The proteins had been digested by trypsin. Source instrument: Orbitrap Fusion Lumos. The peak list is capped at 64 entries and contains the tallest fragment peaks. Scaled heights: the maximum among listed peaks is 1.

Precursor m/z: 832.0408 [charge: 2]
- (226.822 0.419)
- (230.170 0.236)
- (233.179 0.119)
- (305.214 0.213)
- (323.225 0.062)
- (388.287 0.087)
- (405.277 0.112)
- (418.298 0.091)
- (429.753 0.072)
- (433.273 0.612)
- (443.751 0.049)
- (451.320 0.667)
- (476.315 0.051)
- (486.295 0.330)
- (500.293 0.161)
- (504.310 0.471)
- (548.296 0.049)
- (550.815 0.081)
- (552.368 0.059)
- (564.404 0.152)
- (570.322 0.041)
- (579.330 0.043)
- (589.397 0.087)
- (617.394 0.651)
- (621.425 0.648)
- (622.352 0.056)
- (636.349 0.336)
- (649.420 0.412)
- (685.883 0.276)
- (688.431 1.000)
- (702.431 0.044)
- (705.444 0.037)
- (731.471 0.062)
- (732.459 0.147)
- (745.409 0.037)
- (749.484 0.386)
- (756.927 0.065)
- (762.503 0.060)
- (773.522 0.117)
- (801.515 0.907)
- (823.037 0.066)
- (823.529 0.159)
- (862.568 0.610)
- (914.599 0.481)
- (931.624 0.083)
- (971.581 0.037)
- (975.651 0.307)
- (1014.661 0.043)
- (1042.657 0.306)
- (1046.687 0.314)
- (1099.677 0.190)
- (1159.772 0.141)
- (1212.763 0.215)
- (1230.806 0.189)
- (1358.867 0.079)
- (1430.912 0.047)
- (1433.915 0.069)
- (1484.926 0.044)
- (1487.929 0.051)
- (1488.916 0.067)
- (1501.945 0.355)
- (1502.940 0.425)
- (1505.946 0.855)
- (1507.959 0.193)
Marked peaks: 305.214 whole tag | 405.277 a1 | 433.273 b1 | 451.320 y1 | 476.315 a2 | 486.295 b2-18 | 504.310 b2 | 564.404 y2 | 589.397 a3 | 617.394 b3 | 621.425 y3 | 688.431 b4 | 731.471 y4-18 | 732.459 y4-17 | 749.484 y4 | 773.522 a5 | 801.515 b5 | 823.037 precursor-18^2 | 823.529 precursor-17^2 | 862.568 y5 | 914.599 b6 | 975.651 y6 | 1014.661 a7 | 1042.657 b7 | 1046.687 y7 | 1099.677 b8 | 1159.772 y8 | 1212.763 b9 | 1230.806 y9
Peptide matches:
1) [+304.2071]-QALAILQGLK[+304.2071]: high
Chemical formula: C64[13C]14H137N15[15N]4O19
Monoisotopic mass: 1662.0689 Da
Precursor mass error: -1.1 ppm
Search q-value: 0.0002